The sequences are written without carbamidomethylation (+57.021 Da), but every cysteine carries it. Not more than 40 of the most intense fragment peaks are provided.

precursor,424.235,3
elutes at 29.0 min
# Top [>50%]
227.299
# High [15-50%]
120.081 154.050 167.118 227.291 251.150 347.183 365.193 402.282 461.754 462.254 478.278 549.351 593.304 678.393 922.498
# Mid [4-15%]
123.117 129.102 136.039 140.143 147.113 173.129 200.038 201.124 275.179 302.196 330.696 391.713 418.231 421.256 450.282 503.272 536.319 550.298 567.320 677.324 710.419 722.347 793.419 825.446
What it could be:
* HINIDQ[Deamidated]FVRK | 0.99
Modified residues: deamidation on Q6; Elemental formula: C57H91N17O16; Intensity explained: 40%; Organism: Homo sapiens; Observed mass: 1269.683 Da; Residues whose order the peaks leave open: V8-R9
Fragment ions:
imm. F	120.081
y1-H2O	129.102
y1	147.113
b2	251.150
y4++	275.179
b3-H2O	347.183
b3	365.193
y3	402.282
prec-H2O+++	418.231
a4	450.282
b4	478.278
y4	549.351
y9++	567.320
b5	593.304
y5	678.393
b6	722.347
y6	793.419

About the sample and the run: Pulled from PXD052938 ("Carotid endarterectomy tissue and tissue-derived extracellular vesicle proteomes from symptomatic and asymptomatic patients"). Species: Homo sapiens. The enzyme used for digestion was trypsin. Spectra were acquired by HCD fragmentation; the instrument was Orbitrap Exploris 480.